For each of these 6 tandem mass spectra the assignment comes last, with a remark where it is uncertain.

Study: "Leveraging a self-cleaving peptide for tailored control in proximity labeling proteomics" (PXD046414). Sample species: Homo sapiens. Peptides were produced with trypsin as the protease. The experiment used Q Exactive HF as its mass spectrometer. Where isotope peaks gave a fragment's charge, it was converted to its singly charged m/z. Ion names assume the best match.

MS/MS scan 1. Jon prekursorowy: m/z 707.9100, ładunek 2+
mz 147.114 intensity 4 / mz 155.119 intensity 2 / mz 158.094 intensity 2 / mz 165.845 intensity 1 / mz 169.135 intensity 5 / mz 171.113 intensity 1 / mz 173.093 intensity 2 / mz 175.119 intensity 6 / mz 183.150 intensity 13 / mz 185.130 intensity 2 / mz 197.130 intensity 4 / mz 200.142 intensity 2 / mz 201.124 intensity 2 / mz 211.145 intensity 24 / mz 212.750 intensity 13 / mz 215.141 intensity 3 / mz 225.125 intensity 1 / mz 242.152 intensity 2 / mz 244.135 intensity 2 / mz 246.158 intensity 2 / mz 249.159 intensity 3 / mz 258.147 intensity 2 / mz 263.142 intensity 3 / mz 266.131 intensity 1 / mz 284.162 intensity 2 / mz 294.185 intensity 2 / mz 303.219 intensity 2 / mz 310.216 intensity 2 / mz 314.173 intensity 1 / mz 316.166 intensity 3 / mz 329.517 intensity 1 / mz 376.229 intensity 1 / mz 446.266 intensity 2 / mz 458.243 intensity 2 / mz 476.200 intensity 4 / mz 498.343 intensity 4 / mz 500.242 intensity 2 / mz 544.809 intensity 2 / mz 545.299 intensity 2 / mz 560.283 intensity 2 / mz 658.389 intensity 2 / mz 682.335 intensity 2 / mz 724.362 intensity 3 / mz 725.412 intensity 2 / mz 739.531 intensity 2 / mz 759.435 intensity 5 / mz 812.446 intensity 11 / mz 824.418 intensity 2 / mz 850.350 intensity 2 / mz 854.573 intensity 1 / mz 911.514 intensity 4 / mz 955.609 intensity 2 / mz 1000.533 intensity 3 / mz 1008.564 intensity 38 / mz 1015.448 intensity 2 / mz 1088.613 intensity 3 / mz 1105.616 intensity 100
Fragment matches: 175.12 = y1 +R; 246.16 = y2 +A; 725.41 = y7; 812.45 = y8 +S; 911.51 = y9 +V; 1008.56 = y10 +P; 1105.62 = y11 +P; 211.15 = b2 +PL; 310.22 = b3 +V; 158.09 = y1-NH3; 544.81 = y11-NH3^2; 183.15 = a2; 169.14 = int. VP-CO; 173.09 = int. AT; 185.13 = int. IA; 197.13 = int. VP; 215.14 = int. TI; 284.16 = int. PVS; 294.19 = int. VPP
Putative IDs:
#1 PLVPPVSGHATIAR	0.99
PTMs: none; Bond coverage: 8 of 13; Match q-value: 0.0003; Protein's organism: Homo sapiens

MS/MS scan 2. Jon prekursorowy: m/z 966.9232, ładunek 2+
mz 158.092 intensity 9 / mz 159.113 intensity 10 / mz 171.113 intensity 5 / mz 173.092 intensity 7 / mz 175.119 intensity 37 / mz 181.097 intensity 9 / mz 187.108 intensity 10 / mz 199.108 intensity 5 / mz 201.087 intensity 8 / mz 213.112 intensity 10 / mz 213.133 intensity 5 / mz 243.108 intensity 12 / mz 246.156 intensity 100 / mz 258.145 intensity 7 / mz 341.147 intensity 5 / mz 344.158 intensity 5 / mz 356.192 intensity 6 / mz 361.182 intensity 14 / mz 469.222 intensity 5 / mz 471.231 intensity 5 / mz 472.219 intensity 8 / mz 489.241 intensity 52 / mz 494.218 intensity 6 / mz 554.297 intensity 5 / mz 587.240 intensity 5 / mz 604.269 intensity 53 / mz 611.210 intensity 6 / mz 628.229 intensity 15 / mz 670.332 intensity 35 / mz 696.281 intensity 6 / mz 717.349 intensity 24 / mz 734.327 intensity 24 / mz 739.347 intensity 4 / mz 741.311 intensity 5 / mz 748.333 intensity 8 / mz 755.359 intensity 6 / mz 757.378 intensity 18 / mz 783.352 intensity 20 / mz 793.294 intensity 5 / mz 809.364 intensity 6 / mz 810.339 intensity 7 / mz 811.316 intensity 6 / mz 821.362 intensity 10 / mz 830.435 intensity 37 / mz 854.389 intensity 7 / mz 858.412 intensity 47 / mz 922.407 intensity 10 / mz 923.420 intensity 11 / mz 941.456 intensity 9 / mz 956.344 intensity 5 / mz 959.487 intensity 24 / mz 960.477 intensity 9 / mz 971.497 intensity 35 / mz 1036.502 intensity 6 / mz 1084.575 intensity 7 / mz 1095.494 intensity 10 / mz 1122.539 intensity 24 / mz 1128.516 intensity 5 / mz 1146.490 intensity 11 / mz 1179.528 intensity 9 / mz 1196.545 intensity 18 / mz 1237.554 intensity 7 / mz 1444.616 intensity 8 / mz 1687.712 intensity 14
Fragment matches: 175.12 = y1 +R; 246.16 = y2 +A; 361.18 = y3 +D; 489.24 = y4 +Q; 604.27 = y5 +D; 717.35 = y6 +I; 830.44 = y7 +L; 959.49 = y8 +E; 1122.54 = y9 +Y; 1237.55 = y10 +D; 201.09 = b2 +AE; 696.28 = b7; 811.32 = b8 +D; 1444.62 = b13; 1687.71 = b15 +QD; 158.09 = y1-NH3; 344.16 = y3-NH3; 471.23 = y4-H2O; 472.22 = y4-NH3; 587.24 = y5-NH3; 941.46 = y8-H2O; 922.41 = y16-H2O^2; 793.29 = b8-H2O; 956.34 = b9-H2O; 173.09 = a2; 159.11 = int. SV-CO; 187.11 = int. SV
Putative IDs:
#1 AEDGSVIDYELIDQDAR and an aluminium ion in place of three protons (+23.958 Da), position not fixed by the fragments	0.90
Protein's organism: Homo sapiens

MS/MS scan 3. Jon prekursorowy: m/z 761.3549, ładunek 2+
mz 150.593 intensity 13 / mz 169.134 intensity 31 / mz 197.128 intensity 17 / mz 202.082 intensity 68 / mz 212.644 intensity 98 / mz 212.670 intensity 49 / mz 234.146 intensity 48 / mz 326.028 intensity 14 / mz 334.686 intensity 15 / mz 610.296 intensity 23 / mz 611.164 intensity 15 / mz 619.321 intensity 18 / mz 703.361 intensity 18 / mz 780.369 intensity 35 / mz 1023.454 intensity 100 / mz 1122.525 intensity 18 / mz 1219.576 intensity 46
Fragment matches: 234.15 = y2 +SK; 780.37 = y8; 1023.45 = y10 +NE; 1122.53 = y11 +V; 1219.58 = y12 +P; 610.30 = y12^2; 202.08 = b2 +SN; 169.13 = int. PV-CO; 197.13 = int. PV
Putative IDs:
#1 SNTPVNETATASDSK	0.90
PTMs: none; Bond coverage: 6 of 14; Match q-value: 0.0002; Protein's organism: Homo sapiens; Cleavage: one end was not made by the enzyme

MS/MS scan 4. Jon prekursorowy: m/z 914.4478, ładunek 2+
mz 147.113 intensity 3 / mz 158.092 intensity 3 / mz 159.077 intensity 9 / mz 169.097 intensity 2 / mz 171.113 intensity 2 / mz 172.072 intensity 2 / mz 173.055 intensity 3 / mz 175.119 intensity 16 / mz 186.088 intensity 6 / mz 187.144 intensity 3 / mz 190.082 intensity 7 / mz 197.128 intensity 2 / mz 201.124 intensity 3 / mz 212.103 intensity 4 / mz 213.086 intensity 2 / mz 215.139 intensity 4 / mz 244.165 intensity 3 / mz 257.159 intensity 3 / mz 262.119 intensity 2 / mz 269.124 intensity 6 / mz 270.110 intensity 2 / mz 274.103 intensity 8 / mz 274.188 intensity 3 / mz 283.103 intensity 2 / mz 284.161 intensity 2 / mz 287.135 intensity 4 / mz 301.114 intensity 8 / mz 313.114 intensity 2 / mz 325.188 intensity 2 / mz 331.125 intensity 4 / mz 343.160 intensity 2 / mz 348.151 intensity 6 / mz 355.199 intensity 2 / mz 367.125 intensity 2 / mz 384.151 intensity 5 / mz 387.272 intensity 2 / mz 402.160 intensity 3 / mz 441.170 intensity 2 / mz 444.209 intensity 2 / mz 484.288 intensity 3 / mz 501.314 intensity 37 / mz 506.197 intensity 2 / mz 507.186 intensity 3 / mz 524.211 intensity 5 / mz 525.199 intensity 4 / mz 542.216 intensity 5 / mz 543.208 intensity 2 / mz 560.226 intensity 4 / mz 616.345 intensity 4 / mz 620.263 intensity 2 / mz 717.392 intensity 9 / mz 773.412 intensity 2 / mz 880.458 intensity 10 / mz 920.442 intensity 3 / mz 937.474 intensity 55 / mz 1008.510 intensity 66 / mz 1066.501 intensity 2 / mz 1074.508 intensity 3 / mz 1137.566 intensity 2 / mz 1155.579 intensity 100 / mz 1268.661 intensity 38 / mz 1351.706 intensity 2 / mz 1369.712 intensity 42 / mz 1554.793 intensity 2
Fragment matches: 175.12 = y1 +R; 274.19 = y2 +V; 387.27 = y3 +L; 501.31 = y4 +N; 616.35 = y5 +D; 717.39 = y6 +T; 880.46 = y7 +Y; 937.47 = y8 +G; 1008.51 = y9 +A; 1155.58 = y10 +F; 1268.66 = y11 +L; 1369.71 = y12 +T; 1554.79 = y14 +GQ; 159.08 = b2 +SA; 274.10 = b3 +D; 331.13 = b4 +G; 560.23 = b6 +QT; 158.09 = y1-NH3; 257.16 = y2-NH3; 484.29 = y4-NH3; 920.44 = y8-NH3; 1137.57 = y10-H2O; 1351.71 = y12-H2O; 313.11 = b4-H2O; 441.17 = b5-H2O; 542.22 = b6-H2O; 543.21 = b6-NH3; 173.06 = int. DG; 186.09 = int. GQ; 187.14 = int. TL-CO; 197.13 = int. TL-H2O; 215.14 = int. TL; 269.12 = int. GQT-H2O; 287.14 = int. GQT; 301.11 = int. DGQ; 343.16 = int. DNL; 402.16 = int. DGQT; 444.21 = int. TDNL
Putative IDs:
#1 SADGQTLFAGYTDNLVR	0.99
PTMs: none; Bond coverage: 15 of 16; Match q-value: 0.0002; Protein's organism: Homo sapiens; Cleavage: one end was not made by the enzyme

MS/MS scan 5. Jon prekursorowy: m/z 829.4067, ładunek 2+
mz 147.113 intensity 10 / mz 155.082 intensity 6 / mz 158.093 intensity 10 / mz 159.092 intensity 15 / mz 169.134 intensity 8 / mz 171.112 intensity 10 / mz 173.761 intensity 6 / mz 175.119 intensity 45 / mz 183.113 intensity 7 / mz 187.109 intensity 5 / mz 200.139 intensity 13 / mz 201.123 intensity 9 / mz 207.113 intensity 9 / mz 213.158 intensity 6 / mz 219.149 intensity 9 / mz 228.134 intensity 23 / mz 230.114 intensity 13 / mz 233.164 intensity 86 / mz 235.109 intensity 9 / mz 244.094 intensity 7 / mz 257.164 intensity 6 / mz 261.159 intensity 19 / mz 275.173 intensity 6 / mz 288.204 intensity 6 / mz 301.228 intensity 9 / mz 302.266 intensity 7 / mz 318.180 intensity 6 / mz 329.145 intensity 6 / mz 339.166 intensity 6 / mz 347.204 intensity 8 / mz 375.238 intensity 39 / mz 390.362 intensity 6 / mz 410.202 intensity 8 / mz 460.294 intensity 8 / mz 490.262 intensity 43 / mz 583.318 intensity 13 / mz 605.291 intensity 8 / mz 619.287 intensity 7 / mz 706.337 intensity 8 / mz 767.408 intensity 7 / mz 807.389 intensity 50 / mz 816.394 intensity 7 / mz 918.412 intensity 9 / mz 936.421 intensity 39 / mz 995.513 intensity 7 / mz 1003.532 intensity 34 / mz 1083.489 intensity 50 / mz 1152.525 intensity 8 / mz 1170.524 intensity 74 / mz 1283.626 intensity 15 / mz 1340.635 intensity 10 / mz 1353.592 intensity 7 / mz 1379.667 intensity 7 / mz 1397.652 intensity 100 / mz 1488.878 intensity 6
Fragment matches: 175.12 = y1 +R; 288.20 = y2 +L; 375.24 = y3 +S; 490.26 = y4 +D; 605.29 = y5 +D; 706.34 = y6 +T; 807.39 = y7 +T; 936.42 = y8 +E; 1083.49 = y9 +F; 1170.52 = y10 +S; 1283.63 = y11 +L; 1340.64 = y12 +G; 1397.65 = y13 +G; 261.16 = b2 +FI; 318.18 = b3 +G; 158.09 = y1-NH3; 918.41 = y8-H2O; 1152.53 = y10-H2O; 1379.67 = y13-H2O; 233.16 = a2; 171.11 = int. IG; 183.11 = int. LS-H2O; 201.12 = int. LS; 207.11 = int. SF-CO; 228.13 = int. IGG; 235.11 = int. SF
Putative IDs:
#1 FIGGLSFETTDDSLR	0.99
PTMs: none; Bond coverage: 13 of 14; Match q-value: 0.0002; Protein's organism: Homo sapiens; Cleavage: one end was not made by the enzyme

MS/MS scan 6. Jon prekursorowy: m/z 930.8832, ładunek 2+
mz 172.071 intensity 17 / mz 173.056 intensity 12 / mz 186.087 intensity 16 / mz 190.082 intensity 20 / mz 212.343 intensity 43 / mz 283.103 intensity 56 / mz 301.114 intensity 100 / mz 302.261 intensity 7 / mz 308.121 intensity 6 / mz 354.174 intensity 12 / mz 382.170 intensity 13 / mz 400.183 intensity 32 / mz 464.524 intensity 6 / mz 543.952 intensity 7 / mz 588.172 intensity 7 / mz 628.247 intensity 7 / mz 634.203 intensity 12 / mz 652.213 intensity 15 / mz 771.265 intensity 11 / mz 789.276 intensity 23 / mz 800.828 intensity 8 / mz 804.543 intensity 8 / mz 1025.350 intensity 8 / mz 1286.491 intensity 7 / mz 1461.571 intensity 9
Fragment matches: 652.21 = y5; 789.28 = y6 +H; 1461.57 = y12; 173.06 = b2 +DG; 301.11 = b3 +Q; 400.18 = b4 +V; 800.83 = b14^2; 634.20 = y5-H2O; 771.27 = y6-H2O; 283.10 = b3-H2O; 382.17 = b4-H2O; 186.09 = int. GQ
Putative IDs:
#1 DGQVINETSQHHDDLE with an aluminium ion in place of three protons (+23.958 Da); the site is not settled	0.40
#2 none of these	0.60